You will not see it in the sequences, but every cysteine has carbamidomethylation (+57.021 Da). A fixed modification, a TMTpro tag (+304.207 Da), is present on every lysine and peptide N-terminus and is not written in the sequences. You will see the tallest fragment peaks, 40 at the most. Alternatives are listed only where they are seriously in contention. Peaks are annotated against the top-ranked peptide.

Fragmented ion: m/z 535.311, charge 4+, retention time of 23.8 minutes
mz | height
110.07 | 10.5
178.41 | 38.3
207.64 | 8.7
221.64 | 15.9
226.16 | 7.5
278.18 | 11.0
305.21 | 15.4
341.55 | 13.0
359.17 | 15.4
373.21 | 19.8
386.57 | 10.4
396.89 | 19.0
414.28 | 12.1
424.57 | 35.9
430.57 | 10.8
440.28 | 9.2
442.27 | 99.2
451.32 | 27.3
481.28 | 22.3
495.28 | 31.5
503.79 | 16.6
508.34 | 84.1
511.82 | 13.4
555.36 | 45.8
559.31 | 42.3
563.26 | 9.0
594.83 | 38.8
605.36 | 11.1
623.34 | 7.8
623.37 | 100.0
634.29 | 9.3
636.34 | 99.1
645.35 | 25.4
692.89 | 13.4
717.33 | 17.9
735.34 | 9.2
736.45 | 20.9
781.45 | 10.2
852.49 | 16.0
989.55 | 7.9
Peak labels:
451.32 y1 +K
226.16 y1^2+
508.34 y2 +G
623.37 y3 +D
736.45 y4 +L
442.27 b1 +H
221.64 b1^2+
555.36 b2 +I
278.18 b2^2+
781.45 b4 +PE
852.49 b5 +A
989.55 b6 +H
495.28 b6^2+
559.31 b7^2+ +Q
373.21 b7^3+
594.83 b8^2+ +A
396.89 b8^3+
645.35 b9^2+ +T
430.57 b9^3+
605.36 y3-H2O
636.34 b9-H2O^2+
692.89 b10-H2O^2+
414.28 a1
563.26 int(PEAHQ)
634.29 int(PEAHQA)
110.07 H immonium
305.21 cleaved tag
Best hit: HIPEAHQATLLDGK
Chance of being right: 0.99
Alternatives: none close
Formula: C83[13C]14H158N22[15N]4O27
Calculated mass: 2137.2141 Da
Share of listed intensity explained: 79%
Cleavages seen: 12 of 13
Observed mass: 2137.215 Da
Order not fixed by the main ion series: P3-E4

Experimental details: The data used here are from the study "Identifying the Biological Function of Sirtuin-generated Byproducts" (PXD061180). Organism: Homo sapiens. Recorded for this sample: strain: HCT116; material: cell lysate; extract: soluble fraction after 48-58 °C heat gradient; multiplexed treatments: water control, O-acetyl-ADP-ribose, ADP-ribose, nicotinamide, NAD, AMP (1 mM each). The digestion used trypsin. Instrument and fragmentation method: Orbitrap Fusion Lumos, HCD.